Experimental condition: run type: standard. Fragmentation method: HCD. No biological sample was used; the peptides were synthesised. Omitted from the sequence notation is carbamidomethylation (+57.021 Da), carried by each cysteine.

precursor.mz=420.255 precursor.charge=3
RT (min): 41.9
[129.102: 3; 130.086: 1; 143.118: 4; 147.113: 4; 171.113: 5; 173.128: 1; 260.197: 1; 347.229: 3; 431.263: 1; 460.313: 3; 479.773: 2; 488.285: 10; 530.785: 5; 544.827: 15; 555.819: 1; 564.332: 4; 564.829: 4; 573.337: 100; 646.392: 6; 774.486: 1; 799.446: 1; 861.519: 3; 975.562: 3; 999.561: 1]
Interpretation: LGLNSKWLSLK
ID confidence: 0.99
Not ruled out: none close
PTMs: none
Monoisotopic mass: 1257.7445 Da
Neutral mass: 1257.743 Da
Residues whose order the peaks leave open: none
Peak labels:
y(1)	147.113
y(2)	260.197
y(3)	347.229
y(4)	460.313
y(5)	646.392
y(6)	774.486
y(7)	861.519
y(7)++	431.263
y(8)	975.562
y(8)++	488.285
y(9)++	544.827
y(10)++	573.337
b(2)	171.113
b(7)	799.446
b(9)	999.561
y(1)-H2O	129.102
y(1)-NH3	130.086
y(8)-NH3++	479.773
y(10)-H2O++	564.332
y(10)-NH3++	564.829
a(2)	143.118